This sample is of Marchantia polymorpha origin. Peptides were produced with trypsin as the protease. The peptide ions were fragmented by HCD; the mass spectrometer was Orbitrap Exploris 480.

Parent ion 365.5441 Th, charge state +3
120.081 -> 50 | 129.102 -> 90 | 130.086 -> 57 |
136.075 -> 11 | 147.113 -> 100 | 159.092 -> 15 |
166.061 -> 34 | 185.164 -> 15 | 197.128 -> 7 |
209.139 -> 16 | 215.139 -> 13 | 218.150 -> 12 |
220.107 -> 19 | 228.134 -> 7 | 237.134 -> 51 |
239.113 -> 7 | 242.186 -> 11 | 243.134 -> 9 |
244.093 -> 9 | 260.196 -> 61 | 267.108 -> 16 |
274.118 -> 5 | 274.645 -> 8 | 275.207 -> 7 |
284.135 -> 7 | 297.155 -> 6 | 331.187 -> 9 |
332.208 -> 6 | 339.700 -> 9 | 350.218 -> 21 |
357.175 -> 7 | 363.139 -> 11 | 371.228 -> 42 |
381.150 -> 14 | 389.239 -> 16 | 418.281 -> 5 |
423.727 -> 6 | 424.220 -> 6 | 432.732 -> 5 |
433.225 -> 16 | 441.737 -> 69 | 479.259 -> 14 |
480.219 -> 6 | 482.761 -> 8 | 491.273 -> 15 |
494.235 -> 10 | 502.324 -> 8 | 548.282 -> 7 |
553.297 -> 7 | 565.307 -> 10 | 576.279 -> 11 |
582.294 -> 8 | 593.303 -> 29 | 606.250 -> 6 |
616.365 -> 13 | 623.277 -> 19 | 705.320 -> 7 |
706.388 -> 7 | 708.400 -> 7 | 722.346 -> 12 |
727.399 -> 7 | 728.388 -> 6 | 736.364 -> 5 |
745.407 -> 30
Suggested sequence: LVHENLELK, confident, 99%
PTMs: none; Share of listed intensity explained: 75%; Cleavages seen: 8 of 8; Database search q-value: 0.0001; Precursor neutral mass: 1093.610 Da
Annotation: 129.102 [y1-18] | 130.086 [y1-17] | 147.113 [y1] | 185.164 [a2] | 209.139 [int VH-28] | 215.139 [int LE-28] | 228.134 [int NL] | 237.134 [int VH] | 239.113 [int HE-28] | 242.186 [y2-18] | 243.134 [int LE] | 244.093 [int EN] | 260.196 [y2] | 267.108 [int HE] | 297.155 [b5^2+] | 332.208 [b3-18] | 350.218 [b3] | 357.175 [int ENL] | 363.139 [int HEN-18] | 371.228 [y3-18] | 381.150 [int HEN] | 389.239 [y3] | 432.732 [y7-18^2+] | 433.225 [y7-17^2+] | 441.737 [y7^2+] | 479.259 [b4] | 480.219 [int VHEN] | 482.761 [y8-17^2+] | 491.273 [y8^2+] | 494.235 [int HENL] | 502.324 [y4] | 565.307 [a5] | 576.279 [b5-17] | 593.303 [b5] | 616.365 [y5] | 706.388 [b6] | 727.399 [y6-18] | 728.388 [y6-17] | 745.407 [y6]